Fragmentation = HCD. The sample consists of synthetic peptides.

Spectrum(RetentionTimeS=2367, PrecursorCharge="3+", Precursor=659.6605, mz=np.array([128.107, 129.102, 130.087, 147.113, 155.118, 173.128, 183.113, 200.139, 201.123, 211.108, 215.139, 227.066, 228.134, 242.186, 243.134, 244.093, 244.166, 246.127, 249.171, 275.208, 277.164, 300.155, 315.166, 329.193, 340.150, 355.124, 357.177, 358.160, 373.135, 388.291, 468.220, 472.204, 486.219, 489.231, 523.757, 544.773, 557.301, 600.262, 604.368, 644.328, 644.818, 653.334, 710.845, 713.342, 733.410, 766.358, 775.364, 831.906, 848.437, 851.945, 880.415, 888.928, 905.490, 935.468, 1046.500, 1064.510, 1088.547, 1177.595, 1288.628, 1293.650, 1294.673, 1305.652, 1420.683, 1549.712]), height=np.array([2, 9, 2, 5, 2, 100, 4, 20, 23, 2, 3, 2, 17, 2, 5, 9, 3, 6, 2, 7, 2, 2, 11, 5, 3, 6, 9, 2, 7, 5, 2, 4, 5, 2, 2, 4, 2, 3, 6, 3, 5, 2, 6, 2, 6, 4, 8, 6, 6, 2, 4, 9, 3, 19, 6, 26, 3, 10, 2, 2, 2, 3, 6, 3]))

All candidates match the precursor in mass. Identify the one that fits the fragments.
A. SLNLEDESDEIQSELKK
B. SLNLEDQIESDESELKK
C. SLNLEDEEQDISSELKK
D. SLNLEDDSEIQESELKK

B - SLNLEDQIESDESELKK. Count the b and y ions that match: 15 for A, 19 for B, 15 for C and 16 for D.

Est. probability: 99%
Peak identities: 129.102 [y1-H2O]; 130.087 [y1-NH3]; 147.113 [y1]; 173.128 [a2]; 183.113 [b2-H2O]; 200.139 [LN-CO internal]; 201.123 [b2]; 215.139 [LE-CO internal]; 228.134 [LN internal]; 242.186 [LK internal]; 243.134 [LE internal]; 244.093 [DQ internal]; 275.208 [y2]; 315.166 [b3]; 340.150 [LED-H2O internal]; 355.124 [EDQ-H2O internal]; 357.177 [NLE internal]; 358.160 [LED internal]; 373.135 [EDQ internal]; 388.291 [y3]; 472.204 [NLED internal]; 486.219 [LEDQ internal]; 523.757 [y9-H2O^2]; 604.368 [y5]; 644.328 [y11-H2O^2]; 644.818 [y11-NH3^2]; 653.334 [y11^2]; 710.845 [y12^2]; 733.410 [y6]; 766.358 [y13-H2O^2]; 775.364 [y13^2]; 831.906 [y14^2]; 848.437 [y7]; 880.415 [y15-NH3^2]; 888.928 [y15^2]; 935.468 [y8]; 1046.500 [y9-H2O]; 1064.510 [y9]; 1177.595 [y10]; 1288.628 [y11-NH3]; 1305.652 [y11]; 1420.683 [y12]; 1549.712 [y13]